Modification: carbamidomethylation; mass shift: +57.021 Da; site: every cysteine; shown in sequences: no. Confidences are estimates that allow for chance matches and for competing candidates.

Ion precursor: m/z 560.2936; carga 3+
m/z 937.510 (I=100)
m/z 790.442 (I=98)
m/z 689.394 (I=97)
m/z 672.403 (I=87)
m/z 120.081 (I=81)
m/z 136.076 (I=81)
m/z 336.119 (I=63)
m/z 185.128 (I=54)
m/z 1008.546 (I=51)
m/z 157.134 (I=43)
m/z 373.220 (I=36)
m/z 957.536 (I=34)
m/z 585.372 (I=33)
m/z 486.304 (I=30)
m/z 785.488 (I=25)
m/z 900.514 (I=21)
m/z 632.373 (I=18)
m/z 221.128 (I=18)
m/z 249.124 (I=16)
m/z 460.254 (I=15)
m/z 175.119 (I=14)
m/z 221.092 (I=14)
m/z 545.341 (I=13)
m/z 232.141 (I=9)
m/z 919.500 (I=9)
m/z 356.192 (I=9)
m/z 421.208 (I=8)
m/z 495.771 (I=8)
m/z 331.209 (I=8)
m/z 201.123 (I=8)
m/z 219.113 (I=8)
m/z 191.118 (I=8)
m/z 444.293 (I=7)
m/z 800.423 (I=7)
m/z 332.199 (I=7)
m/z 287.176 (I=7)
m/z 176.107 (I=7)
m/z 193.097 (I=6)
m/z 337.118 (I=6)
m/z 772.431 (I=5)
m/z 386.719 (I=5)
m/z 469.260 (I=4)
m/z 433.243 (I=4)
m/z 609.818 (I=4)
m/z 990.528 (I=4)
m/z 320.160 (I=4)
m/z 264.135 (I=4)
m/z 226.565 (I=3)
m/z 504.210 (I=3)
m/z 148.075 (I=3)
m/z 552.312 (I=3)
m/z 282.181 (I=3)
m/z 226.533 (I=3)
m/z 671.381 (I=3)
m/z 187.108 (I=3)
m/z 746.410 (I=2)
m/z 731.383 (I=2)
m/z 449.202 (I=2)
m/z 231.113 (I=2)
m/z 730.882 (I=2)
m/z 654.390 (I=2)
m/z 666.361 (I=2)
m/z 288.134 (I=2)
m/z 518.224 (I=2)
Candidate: FAELFGGNQAVDRVR
Assignment confidence: very likely
Close rivals: n/a
PTMs: none
Monoisotopic mass: 1677.8587 Da
Error: +0.2 ppm
Cleavages seen: 4 of 14
Measured neutral mass: 1677.859 Da
Peaks accounted for:
  120.081 imm(F)
  175.119 y1+
  219.113 b2+
  191.118 a2+
  609.818 y11++
  320.160 a3+
  731.383 y13++ M+1
  730.882 y13++
  666.361 y12++
Another precursor seems to contribute: YGDLSVIPTR (2+), giving b2+ 221.092, b3+ 336.119, y3+ 373.220, b4+ 449.202, y4+ 486.304, y5+ 585.372, y6+ 672.403, y7+ 785.488, y8+ 900.514, y9+ 957.536

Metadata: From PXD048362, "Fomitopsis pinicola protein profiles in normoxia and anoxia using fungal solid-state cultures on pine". The biological source of the sample is Fomitopsis pinicola. Digestion: trypsin. Spectrometer: Orbitrap Exploris 480.